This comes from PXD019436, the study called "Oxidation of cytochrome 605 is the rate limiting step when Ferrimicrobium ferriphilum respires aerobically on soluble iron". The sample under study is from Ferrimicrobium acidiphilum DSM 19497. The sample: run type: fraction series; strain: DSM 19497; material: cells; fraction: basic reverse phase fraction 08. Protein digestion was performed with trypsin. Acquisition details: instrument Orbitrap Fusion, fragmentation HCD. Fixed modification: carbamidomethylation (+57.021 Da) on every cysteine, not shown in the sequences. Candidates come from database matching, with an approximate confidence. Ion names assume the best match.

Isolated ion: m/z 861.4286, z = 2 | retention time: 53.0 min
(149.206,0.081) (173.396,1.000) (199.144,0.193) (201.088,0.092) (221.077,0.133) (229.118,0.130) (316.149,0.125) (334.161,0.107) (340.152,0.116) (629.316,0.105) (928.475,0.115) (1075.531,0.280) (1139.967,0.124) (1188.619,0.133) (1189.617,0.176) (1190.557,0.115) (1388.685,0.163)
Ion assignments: 1075.531 b10 | 199.144 b2 | 1189.617 b11 13C | 1388.685 b13 | 221.077 y2 | 1188.619 b11 | 229.118 int(ID) | 316.149 y3-H2O | 1190.557 y11-H2O | 928.475 b9 | 334.161 y3 | 629.316 y6-H2O | 201.088 int(AE)
Sequence: VVVSEGIDEFLAELDS - high, 90%
Explained intensity: 59%; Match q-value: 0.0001; Neutral mass: 1720.843 Da